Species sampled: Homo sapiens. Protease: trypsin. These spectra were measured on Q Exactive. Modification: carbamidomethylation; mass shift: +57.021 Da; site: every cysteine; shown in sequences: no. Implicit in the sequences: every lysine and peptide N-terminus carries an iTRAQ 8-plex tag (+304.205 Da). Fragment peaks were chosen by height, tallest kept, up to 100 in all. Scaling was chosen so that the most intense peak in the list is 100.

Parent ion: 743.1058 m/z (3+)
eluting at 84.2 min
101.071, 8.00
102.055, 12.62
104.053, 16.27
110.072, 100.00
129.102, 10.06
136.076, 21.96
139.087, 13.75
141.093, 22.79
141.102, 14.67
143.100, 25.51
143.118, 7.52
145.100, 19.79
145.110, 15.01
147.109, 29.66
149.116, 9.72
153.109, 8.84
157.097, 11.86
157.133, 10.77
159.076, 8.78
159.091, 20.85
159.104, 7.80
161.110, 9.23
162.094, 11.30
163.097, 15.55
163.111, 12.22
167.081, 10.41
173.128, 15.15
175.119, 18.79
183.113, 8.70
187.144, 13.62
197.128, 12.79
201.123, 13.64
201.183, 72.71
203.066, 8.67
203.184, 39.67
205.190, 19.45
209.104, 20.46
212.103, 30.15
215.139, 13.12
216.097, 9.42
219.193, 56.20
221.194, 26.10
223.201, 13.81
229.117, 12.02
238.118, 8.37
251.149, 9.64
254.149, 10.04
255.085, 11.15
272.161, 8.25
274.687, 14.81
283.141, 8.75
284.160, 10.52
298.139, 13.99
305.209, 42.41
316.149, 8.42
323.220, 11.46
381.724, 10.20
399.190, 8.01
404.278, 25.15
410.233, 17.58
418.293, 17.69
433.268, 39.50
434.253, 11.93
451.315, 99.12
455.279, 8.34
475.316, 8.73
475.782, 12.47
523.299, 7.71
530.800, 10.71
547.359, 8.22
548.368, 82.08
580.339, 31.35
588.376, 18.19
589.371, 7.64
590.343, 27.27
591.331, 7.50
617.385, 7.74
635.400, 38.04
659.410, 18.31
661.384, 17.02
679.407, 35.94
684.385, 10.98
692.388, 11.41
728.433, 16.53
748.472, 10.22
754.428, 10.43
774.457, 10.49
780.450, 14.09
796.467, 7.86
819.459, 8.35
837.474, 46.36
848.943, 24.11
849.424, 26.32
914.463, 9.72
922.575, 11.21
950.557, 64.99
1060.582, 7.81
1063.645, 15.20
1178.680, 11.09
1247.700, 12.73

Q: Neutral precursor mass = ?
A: M = (m/z − 1.00728) × 3 = 2226.296 Da.

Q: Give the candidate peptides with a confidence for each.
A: QFVTGIIDSLTISPK
How sure: very strong
Alternatives: none

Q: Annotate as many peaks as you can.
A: {"451.315": "y1", "548.368": "y2", "950.557": "b6", "837.474": "b5", "305.209": "cleaved tag", "433.268": "b1", "635.400": "y3", "679.407": "b3", "580.339": "b2", "1063.645": "b7", "274.687": "y2++", "780.450": "b4", "298.139": "internal IDS-H2O", "1247.700": "b9-H2O", "1178.680": "b8", "254.149": "internal TGI-H2O", "316.149": "internal IDS", "819.459": "b5-H2O", "272.161": "internal TGI", "101.071": "imm. Q", "617.385": "y3-H2O"}

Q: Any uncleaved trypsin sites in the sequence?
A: No, none.

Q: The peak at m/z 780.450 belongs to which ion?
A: The m/z 780.450 peak is b4, meaning the first 4 residues (QFVT), charge 1+.